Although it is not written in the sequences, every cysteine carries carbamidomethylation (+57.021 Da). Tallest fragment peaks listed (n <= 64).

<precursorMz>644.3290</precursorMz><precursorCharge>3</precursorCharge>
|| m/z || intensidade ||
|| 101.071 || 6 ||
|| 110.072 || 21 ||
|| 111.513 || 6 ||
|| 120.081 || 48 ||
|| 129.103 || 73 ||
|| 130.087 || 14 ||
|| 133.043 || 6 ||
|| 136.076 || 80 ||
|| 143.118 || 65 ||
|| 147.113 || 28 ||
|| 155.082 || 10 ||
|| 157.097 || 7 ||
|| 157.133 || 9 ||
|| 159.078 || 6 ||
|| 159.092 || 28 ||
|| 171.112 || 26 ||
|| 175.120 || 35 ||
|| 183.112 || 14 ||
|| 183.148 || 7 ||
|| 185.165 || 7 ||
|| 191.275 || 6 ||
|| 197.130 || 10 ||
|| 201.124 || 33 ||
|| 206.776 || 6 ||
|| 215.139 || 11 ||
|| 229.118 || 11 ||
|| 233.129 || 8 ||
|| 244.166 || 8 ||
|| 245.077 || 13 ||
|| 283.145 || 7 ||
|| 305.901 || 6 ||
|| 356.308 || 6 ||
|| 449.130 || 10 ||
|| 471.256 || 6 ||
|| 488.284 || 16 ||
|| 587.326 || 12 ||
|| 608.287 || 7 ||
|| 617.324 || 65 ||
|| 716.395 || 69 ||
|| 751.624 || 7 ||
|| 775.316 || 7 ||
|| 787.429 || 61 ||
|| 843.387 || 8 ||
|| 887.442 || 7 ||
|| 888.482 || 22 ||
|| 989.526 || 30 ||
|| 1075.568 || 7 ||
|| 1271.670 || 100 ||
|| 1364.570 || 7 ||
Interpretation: LDDADKNAVTTAVEEALR [99%]
Modified residues: none
Molecular formula: C80H135N23O32
Matched intensity: 34%
Backbone bonds with an ion: 9 of 17
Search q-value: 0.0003
Peaks accounted for: 175.120: y1 | 488.284: y4 | 617.324: y5 | 716.395: y6 | 787.429: y7 | 888.482: y8 | 989.526: y9 | 229.118: b2 | 843.387: b8 | 471.256: y4-NH3 | 201.124: a2

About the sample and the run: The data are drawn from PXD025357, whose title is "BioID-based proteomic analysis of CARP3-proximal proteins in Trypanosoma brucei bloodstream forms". The sample derives from Trypanosoma brucei. The sample: material: cells; time: bloodstream form. Digestion: trypsin. Mass spectrometer used: Q Exactive. Note that fragments of known charge are reported as if singly charged.